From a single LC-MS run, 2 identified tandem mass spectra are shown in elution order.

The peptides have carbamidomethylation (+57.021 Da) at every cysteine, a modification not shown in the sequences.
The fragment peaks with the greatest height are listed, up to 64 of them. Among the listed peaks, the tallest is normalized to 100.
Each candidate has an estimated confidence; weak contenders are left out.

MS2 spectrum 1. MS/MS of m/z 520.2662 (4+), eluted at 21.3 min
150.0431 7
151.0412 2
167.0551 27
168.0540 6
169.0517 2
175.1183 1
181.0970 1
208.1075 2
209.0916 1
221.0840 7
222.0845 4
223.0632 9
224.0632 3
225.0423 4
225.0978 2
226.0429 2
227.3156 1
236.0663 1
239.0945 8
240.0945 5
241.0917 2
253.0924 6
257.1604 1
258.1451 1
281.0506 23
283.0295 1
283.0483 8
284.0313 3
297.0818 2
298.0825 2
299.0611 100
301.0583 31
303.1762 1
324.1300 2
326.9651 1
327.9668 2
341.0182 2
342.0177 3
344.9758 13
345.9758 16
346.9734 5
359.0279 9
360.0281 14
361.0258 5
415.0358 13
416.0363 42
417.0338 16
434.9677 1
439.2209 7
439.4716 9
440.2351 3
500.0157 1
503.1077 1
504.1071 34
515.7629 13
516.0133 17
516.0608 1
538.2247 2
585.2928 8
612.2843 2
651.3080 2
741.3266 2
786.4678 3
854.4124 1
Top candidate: QPVPGQQM[Oxidation]TLKIEGDHGAR [90%]
Modified residues: oxidation on M8; Matched intensity: 13%; Observed mass: 2077.036 Da; Residues whose order the peaks leave open: Q1-V3, P4-K11, G14-D15, G17-A18
Assignments:
m/z 175.1183: y1
m/z 208.1075: b2-H2O
m/z 209.0916: b2-NH3
m/z 303.1762: y3
m/z 439.2209: y16(4+)
m/z 439.4716: y16(4+) 13C
m/z 440.2351: y4
m/z 515.7629: prec-H2O(4+)
m/z 516.0133: prec-NH3(4+)
m/z 585.2928: y16(3+)
m/z 612.2843: y6
m/z 741.3266: y7
m/z 854.4124: y8
Likely interfering peptide: DHAVDLIQK, 2+, precursor 519.78. Ions: b2 253.0924, b3 324.1300, b5 538.2247, b6 651.3080, y7 786.4678

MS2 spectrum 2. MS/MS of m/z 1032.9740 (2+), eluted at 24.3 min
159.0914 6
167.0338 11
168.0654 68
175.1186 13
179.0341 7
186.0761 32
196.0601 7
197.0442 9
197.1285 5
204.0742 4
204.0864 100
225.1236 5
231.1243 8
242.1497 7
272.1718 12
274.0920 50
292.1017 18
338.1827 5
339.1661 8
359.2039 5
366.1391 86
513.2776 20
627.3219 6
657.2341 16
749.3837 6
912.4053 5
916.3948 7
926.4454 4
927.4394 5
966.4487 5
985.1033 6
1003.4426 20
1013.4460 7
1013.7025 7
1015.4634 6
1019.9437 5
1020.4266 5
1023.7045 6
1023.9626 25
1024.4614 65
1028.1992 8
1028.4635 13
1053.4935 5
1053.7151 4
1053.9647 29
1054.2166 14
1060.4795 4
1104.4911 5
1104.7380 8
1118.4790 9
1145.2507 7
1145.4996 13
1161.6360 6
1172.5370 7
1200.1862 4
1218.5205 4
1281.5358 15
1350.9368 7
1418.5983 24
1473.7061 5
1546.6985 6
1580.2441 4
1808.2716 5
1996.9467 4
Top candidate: QLNYKHYDGSYSTFGER [90%]
Modified residues: none; Matched intensity: 23%; Observed mass: 2063.933 Da; Residues whose order the peaks leave open: Q1-L2, N3-Y4, G9-E16
Assignments:
m/z 175.1186: y1
m/z 225.1236: b2-NH3
m/z 242.1497: b2
m/z 338.1827: b3-H2O
m/z 339.1661: b3-NH3
m/z 912.4053: y15(2+)
m/z 1003.4426: y9
m/z 1023.9626: prec-H2O(2+)
m/z 1024.4614: prec-NH3(2+)
m/z 1118.4790: y10
m/z 1281.5358: y11
m/z 1418.5983: y12
m/z 1546.6985: y13

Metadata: Sample conditions: material: plasma. The digesting enzyme was trypsin. Fragmented using HCD.